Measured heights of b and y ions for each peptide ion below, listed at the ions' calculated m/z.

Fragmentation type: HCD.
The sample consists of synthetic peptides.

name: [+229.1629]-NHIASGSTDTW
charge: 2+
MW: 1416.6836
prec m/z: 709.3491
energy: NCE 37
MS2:
> 205.097 -- 170 (y_1)
> 306.145 -- 140 (y_2)
> 344.213 -- 160 (b_1)
> 376.716 -- 70 (b_5++)
> 405.227 -- 90 (b_6++)
> 448.743 -- 40 (b_7++)
> 481.272 -- 1000 (b_2)
> 556.780 -- 110 (b_9++)
> 594.356 -- 460 (b_3)
> 607.304 -- 20 (b_10++)
> 665.393 -- 310 (b_4)
> 752.425 -- 90 (b_5)
> 809.447 -- 120 (b_6)
> 896.479 -- 70 (b_7)
> 1112.553 -- 160 (b_9)

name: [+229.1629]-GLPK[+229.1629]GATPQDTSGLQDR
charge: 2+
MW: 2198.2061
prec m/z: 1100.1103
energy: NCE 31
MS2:
> 175.119 -- 600 (y_1)
> 287.192 -- 120 (b_1)
> 290.146 -- 30 (y_2)
> 400.276 -- 450 (b_2)
> 531.289 -- 30 (y_4)
> 588.310 -- 60 (y_5)
> 675.342 -- 40 (y_6)
> 712.419 -- 50 (b_10++)
> 776.390 -- 1000 (y_7)
> 854.586 -- 130 (b_4)
> 900.476 -- 710 (y_15++)
> 911.608 -- 60 (b_5)
> 955.541 -- 30 (b_15++)
> 957.018 -- 100 (y_16++)
> 982.645 -- 140 (b_6)
> 1013.055 -- 130 (b_16++)
> 1083.693 -- 260 (b_7)
> 1116.528 -- 260 (y_10)
> 1217.576 -- 110 (y_11)
> 1288.613 -- 50 (y_12)
> 1308.804 -- 30 (b_9)
> 1345.634 -- 150 (y_13)
> 1423.831 -- 550 (b_10)
> 1799.945 -- 100 (y_15)

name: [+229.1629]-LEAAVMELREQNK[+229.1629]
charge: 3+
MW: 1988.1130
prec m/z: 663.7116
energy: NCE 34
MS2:
> 343.254 -- 167 (b_1)
> 376.276 -- 167 (y_1)
> 472.297 -- 167 (b_2)
> 490.319 -- 83 (y_2)
> 508.806 -- 1000 (y_6++)
> 614.371 -- 167 (b_4)
> 618.377 -- 83 (y_3)
> 713.440 -- 250 (b_5)
> 747.420 -- 83 (y_4)
> 759.419 -- 250 (y_11++)
> 823.940 -- 250 (y_12++)
> 844.480 -- 83 (b_6)
> 973.523 -- 250 (b_7)

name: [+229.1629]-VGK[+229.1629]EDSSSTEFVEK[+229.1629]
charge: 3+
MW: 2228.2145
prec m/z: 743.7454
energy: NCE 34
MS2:
> 329.239 -- 114 (b_1)
> 376.276 -- 455 (y_1)
> 436.784 -- 114 (b_4++)
> 494.297 -- 1000 (b_5++)
> 505.318 -- 398 (y_2)
> 537.813 -- 114 (b_6++)
> 581.329 -- 159 (b_7++)
> 604.387 -- 273 (y_3)
> 624.845 -- 193 (b_8++)
> 675.369 -- 148 (b_9++)
> 739.891 -- 682 (b_10++)
> 751.455 -- 341 (y_4)
> 813.425 -- 330 (b_11++)
> 862.959 -- 205 (b_12++)
> 880.498 -- 125 (y_5)
> 927.480 -- 148 (b_13++)
> 950.999 -- 148 (y_13++)
> 981.545 -- 91 (y_6)
> 987.588 -- 34 (b_5)
> 1068.578 -- 45 (y_7)
> 1242.641 -- 239 (y_9)
> 1625.842 -- 34 (b_11)

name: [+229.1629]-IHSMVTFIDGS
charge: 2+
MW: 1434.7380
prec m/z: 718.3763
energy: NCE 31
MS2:
> 163.071 -- 54 (y_2)
> 278.098 -- 54 (y_3)
> 343.254 -- 54 (b_1)
> 391.182 -- 54 (y_4)
> 399.231 -- 541 (b_5++)
> 449.755 -- 1000 (b_6++)
> 480.313 -- 108 (b_2)
> 523.289 -- 406 (b_7++)
> 538.251 -- 54 (y_5)
> 567.345 -- 108 (b_3)
> 579.831 -- 81 (b_8++)
> 637.344 -- 270 (b_9++)
> 665.855 -- 54 (b_10++)
> 698.386 -- 297 (b_4)
> 797.454 -- 459 (b_5)
> 898.502 -- 270 (b_6)
> 1045.570 -- 243 (b_7)
> 1158.654 -- 54 (b_8)

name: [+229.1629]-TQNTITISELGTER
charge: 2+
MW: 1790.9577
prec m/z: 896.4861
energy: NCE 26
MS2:
> 175.119 -- 730 (y_1)
> 304.162 -- 60 (y_2)
> 331.218 -- 440 (b_1)
> 405.209 -- 40 (y_3)
> 459.276 -- 310 (b_2)
> 462.231 -- 150 (y_4)
> 573.319 -- 260 (b_3)
> 575.315 -- 720 (y_5)
> 674.367 -- 320 (b_4)
> 704.357 -- 70 (y_6)
> 787.451 -- 470 (b_5)
> 791.389 -- 350 (y_7)
> 888.499 -- 1000 (b_6)
> 904.473 -- 140 (y_8)
> 1001.583 -- 350 (b_7)
> 1005.521 -- 420 (y_9)
> 1088.615 -- 120 (b_8)
> 1118.605 -- 210 (y_10)
> 1217.657 -- 380 (b_9)
> 1219.653 -- 170 (y_11)
> 1330.742 -- 150 (b_10)
> 1333.696 -- 210 (y_12)
> 1461.754 -- 230 (y_13)
> 1488.811 -- 40 (b_12)
> 1617.853 -- 160 (b_13)

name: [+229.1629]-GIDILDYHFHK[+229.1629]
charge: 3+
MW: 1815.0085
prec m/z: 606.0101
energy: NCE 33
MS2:
> 257.171 -- 160 (y_2++)
> 287.192 -- 30 (b_1)
> 330.705 -- 220 (y_3++)
> 376.276 -- 570 (y_1)
> 399.235 -- 360 (y_4++)
> 400.276 -- 40 (b_2)
> 480.766 -- 680 (y_5++)
> 513.335 -- 1000 (y_2)
> 515.303 -- 310 (b_3)
> 538.280 -- 40 (y_6++)
> 578.814 -- 360 (b_8++)
> 594.822 -- 20 (y_7++)
> 628.387 -- 180 (b_4)
> 651.364 -- 70 (y_8++)
> 652.348 -- 110 (b_9++)
> 660.403 -- 570 (y_3)
> 708.877 -- 10 (y_9++)
> 720.877 -- 30 (b_10++)
> 741.471 -- 60 (b_5)
> 797.462 -- 60 (y_4)
> 856.498 -- 640 (b_6)
> 960.525 -- 10 (y_5)
> 1019.561 -- 290 (b_7)
> 1075.552 -- 10 (y_6)
> 1156.620 -- 30 (b_8)